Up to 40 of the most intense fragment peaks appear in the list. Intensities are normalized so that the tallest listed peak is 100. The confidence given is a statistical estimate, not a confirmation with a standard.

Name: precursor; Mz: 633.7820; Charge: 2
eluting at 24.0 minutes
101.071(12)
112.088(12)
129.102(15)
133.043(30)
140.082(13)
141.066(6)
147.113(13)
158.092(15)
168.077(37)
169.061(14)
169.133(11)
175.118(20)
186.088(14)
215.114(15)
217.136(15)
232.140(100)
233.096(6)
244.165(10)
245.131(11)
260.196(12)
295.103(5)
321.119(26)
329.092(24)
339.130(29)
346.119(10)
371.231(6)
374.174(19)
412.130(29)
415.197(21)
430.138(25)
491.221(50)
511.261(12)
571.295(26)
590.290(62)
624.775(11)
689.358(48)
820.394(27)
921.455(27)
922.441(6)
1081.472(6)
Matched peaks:
175.118 y1
232.140 y2
491.221 y5
590.290 y6
689.358 y7
820.394 y8
921.455 y9
1081.472 y10
186.088 b2
346.119 b3
215.114 y2-17
168.077 b2-18
169.061 b2-17
329.092 b3-17
430.138 b4-17
101.071 a1
158.092 a2
624.775 p-18(2+)
233.096 internal TM
112.088 imm R-17
133.043 imm C(cam)
Match: QGC(cam)TMVVGSDGR
How sure: 99%
Chemical formula: C48H83N17O19S2; Calculated mass: 1265.5493 Da; Precursor error: +0.2 ppm; Bonds covered: 8 of 11; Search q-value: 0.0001; Protein's organism: Homo sapiens; Measured neutral mass: 1265.549 Da; Stretches of unproven order: Q1-G2, G8-D10

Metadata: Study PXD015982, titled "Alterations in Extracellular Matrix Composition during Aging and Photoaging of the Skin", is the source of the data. organism=Homo sapiens. Experimental condition: material: skin, hip; extract: cellular fraction (NaCl/CHAPS). Enzyme: trypsin. Instrument of acquisition: LTQ Orbitrap Velos.